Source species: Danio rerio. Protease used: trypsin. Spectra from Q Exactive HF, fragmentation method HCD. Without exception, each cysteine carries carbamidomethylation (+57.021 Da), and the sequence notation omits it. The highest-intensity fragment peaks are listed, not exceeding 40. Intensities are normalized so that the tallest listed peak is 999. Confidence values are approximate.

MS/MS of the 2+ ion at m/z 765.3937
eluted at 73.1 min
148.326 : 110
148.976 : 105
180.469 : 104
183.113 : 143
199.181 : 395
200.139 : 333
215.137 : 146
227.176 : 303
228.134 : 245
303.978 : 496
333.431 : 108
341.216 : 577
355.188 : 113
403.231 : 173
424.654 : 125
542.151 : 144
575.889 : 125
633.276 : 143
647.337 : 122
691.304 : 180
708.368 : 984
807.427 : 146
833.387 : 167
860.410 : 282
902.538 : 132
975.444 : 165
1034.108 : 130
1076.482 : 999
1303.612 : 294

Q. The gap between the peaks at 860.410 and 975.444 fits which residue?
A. Taking the difference yields 115.034, in agreement with aspartate (D), residue mass 115.027.

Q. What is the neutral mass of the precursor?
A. In daltons, 1528.773, from (m/z − 1.00728) × 2.

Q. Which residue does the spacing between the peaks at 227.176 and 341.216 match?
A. The gap is 114.040, which matches asparagine (N), residue mass 114.043.

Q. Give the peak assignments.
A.
- y3 +VER, 403.23
- y5 +DD, 633.28
- y7 +NI, 860.41
- y8 +D, 975.44
- y9 +T, 1076.48
- y11 +NI, 1303.61
- b2 +LL, 227.18
- b3 +N, 341.22
- a2, 199.18
- internal LN-CO, 200.14
- internal IT, 215.14
- internal LN, 228.13

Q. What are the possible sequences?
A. LLNITDNIDDVER
Estimated confidence: high, 99%
Other contenders: -

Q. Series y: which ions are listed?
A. y3, y5, y7, y8, y9 and y11.

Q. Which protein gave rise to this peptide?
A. Acetylcholinesterase (ache, Q9DDE3), residues 590 to 602.

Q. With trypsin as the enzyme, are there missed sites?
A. Count: 0.

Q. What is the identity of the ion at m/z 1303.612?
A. The ion at m/z 1303.612 is y11, corresponding to the last 11 residues (NITDNIDDVER), charge 1+.